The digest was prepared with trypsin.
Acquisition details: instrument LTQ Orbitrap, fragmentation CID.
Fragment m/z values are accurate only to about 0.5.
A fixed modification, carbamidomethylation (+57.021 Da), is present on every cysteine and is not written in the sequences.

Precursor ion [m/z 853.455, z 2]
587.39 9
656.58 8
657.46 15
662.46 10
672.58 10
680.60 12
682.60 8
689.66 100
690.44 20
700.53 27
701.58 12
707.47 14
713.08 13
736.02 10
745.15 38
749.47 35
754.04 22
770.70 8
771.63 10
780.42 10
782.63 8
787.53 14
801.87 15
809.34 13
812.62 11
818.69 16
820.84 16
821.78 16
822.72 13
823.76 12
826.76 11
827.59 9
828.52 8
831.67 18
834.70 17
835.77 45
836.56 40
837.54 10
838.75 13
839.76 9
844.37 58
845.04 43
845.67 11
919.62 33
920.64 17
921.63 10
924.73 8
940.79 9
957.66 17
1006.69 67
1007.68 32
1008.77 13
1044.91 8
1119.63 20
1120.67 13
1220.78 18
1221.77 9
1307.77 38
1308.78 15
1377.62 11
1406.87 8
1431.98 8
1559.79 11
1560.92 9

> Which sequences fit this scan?
KGNVSTISGLSSQTAGAK [0.99]

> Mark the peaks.
y11 (1006.69) | prec-H2O++ (844.37) | b16++ (745.15) | y14 (1307.77) | y8 (749.47) | y10 (919.62) | y11 isotope (1007.68) | b7 (700.53) | y12 (1119.63) | y13 (1220.78) | y10 isotope (920.64) | b10 (957.66) | y14 isotope (1308.78) | b8 (787.53) | y12 isotope (1120.67) | b7 isotope (701.58) | y7 (662.46) | y13 isotope (1221.77) | b6 (587.39) | b15 (1431.98) | y15 (1406.87) | b8-NH3 (770.70) | b7-H2O (682.60)

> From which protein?
Neurobeachin (Nbea, Q9EPN1), residues 968 to 985.

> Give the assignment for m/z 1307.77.
Peak at m/z 1307.77, assigned y14: the last 14 residues (STISGLSSQTAGAK), charge 1+.